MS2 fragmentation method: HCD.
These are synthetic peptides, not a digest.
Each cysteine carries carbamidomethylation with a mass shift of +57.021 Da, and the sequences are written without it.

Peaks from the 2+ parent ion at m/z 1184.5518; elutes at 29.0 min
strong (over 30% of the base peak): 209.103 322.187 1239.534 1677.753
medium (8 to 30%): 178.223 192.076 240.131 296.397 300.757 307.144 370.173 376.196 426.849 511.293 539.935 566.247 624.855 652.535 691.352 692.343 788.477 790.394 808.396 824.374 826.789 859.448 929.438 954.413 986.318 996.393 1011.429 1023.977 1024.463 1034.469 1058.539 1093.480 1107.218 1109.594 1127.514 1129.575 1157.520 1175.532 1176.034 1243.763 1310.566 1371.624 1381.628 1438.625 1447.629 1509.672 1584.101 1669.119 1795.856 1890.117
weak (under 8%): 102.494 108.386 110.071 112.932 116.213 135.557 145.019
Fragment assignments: 307.144 (y2 +CK), 566.247 (y4 +CV), 954.413 (y7 +PQY), 1011.429 (y8 +G), 1239.534 (y10 +PM), 1310.566 (y11 +A), 1438.625 (y13 +GA), 1509.672 (y14 +A), 1677.753 (y16 +PA), 1023.977 (y21 2+), 209.103 (b2 +AH), 322.187 (b3 +I), 691.352 (b8), 859.448 (b10 +PA), 1058.539 (b13 +AGA), 1129.575 (b14 +A), 1175.532 (prec-H2O 2+), 1176.034 (prec-NH3 2+), 370.173 (PSGGA internal), 110.071 (imm H)
Ranking:
1. AHIPSGGAPAAGAAPMGPQYCVCK	confident
Calculated mass: 2367.0922 Da
Share of listed intensity explained: 59%
Observed mass: 2367.089 Da
Residues the ladder does not order: A1-H2, P4-A8, P9-A10, G12-A13, P15-M16, P18-Y20, C21-V22, C23-K24